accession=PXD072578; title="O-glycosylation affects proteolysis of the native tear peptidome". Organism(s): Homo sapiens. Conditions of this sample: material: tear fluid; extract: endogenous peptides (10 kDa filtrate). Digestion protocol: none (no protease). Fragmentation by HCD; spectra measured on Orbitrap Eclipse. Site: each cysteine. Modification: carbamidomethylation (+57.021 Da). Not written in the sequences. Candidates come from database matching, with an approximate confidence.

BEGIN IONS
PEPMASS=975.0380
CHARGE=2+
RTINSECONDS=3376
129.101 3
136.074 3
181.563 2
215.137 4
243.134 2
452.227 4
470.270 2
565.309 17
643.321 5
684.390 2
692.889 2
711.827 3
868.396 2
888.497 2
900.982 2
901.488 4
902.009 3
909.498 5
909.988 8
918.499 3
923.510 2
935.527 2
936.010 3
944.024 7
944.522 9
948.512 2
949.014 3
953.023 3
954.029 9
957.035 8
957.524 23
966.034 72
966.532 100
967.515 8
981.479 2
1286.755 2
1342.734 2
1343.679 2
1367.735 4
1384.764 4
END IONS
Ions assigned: imm Y at 136.074 | a_2 at 215.137 | b_2 at 243.134 | b_4 at 470.270 | y_5 at 565.309 | b_12 2+ at 692.889 | y_8 at 868.396 | b_16-NH3 2+ at 900.982 | b_16-NH3 2+ 13C at 901.488 | y_16-NH3 2+ at 902.009 | b_16 2+ at 909.498 | precursor-H2O 2+ at 966.034 | precursor-NH3 2+ at 966.532 | y_9 at 981.479 | b_12-NH3 at 1367.735 | b_12 at 1384.764
Sequences that fit:
* ELARTLKRLGMDGYRGI: 90%
Modified residues: none
Monoisotopic mass: 1948.0676 Da
Precursor error: -3.2 ppm
Source protein: Lysozyme C (LYZ, P61626)
Residues: 25-41